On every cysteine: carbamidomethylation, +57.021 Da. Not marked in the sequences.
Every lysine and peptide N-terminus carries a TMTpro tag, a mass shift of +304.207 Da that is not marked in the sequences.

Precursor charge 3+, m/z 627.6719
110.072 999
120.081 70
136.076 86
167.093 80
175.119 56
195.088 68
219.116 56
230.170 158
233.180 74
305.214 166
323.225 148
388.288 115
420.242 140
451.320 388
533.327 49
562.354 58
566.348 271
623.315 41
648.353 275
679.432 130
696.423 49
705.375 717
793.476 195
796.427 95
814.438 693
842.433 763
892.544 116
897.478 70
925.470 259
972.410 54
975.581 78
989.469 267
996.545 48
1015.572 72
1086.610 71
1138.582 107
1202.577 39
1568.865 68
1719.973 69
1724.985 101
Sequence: DIDGHM[Oxidation]VNLDK [secure]
Modifications: oxidation on M6
Calculated monoisotopic mass: 1879.9959 Da
Bond coverage: 10 of 10
Source protein: Phospholipid hydroperoxide glutathione peroxidase GPX4 (GPX4, P36969)
Protein positions: 48-58
Species: Homo sapiens
Observed mass: 1879.994 Da
Peak identities:
110.072 999 imm(H)
120.081 70 unknown
136.076 86 unknown
167.093 80 internal-GH-CO
175.119 56 unknown
195.088 68 internal-GH
219.116 56 unknown
230.170 158 unknown
233.180 74 unknown
305.214 166 cleaved tag
323.225 148 unknown
388.288 115 unknown
420.242 140 b_1
451.320 388 y_1
533.327 49 b_2
562.354 58 unknown
566.348 271 y_2
623.315 41 unknown
648.353 275 b_3
679.432 130 y_3
696.423 49 unknown
705.375 717 b_4
793.476 195 y_4
796.427 95 unknown
814.438 693 a_5
842.433 763 b_5
892.544 116 y_5
897.478 70 unknown
925.470 259 b_6-CH4SO
972.410 54 unknown
975.581 78 y_6-CH4SO
989.469 267 b_6
996.545 48 unknown
1015.572 72 unknown
1086.610 71 unknown
1138.582 107 b_8-CH4SO
1202.577 39 b_8
1568.865 68 unknown
1719.973 69 unknown
1724.985 101 unknown

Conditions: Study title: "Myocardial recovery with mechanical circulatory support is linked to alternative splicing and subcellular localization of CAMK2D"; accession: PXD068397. Organism: Homo sapiens. The peptides come from proteins digested with trypsin. For these measurements the instrument was Q Exactive HF-X. Multiply charged fragments may be listed at their singly charged m/z, since the data were charge-deconvoluted.